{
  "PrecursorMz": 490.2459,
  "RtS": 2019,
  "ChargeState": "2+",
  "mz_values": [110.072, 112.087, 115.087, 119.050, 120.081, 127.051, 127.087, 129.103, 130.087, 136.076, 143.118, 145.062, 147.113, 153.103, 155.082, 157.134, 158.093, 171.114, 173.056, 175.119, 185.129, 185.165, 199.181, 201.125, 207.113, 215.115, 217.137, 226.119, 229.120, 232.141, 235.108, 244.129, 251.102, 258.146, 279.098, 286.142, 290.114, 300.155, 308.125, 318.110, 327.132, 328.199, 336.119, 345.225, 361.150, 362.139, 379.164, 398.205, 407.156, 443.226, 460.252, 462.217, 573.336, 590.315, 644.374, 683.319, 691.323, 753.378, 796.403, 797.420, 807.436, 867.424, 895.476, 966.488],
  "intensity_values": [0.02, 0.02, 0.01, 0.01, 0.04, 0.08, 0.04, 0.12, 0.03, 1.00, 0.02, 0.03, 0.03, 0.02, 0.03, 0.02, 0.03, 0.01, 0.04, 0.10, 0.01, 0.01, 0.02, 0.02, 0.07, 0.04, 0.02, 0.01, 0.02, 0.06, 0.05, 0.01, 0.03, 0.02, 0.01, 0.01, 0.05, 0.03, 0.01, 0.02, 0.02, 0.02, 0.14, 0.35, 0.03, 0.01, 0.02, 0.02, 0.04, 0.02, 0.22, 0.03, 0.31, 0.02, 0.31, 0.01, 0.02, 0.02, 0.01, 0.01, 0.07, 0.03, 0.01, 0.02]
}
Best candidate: GDYAIDIGR, 99%
Mods: none; Theoretical neutral mass: 978.4771 Da; Precursor error: +0.2 ppm; Explained intensity: 80%; Measured neutral mass: 978.477 Da; Order not shown by the fragments: G1-D2
Peak identities: 136.076 immonium Y; 345.225 y3; 573.336 y5; 644.374 y6; 460.252 y4; 336.119 b3; 175.119 y1; 207.113 int. YA-CO; 807.436 y7; 232.141 y2; 235.108 int. YA; 215.115 y2-NH3; 173.056 b2; 407.156 b4; 251.102 int. DY-CO; 300.155 int. AID; 145.062 a2; 158.093 y1-NH3; 201.125 int. ID-CO; 328.199 y3-NH3; 318.110 b3-H2O; 443.226 y4-NH3; 157.134 int. AI-CO; 143.118 int. IG-CO; 229.120 int. ID; 112.087 immonium R-NH3; 379.164 a4; 279.098 int. DY; 185.129 int. AI; 171.114 int. IG; 308.125 a3; 286.142 int. DIG

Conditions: The protease used was trypsin. Acquired with HCD fragmentation.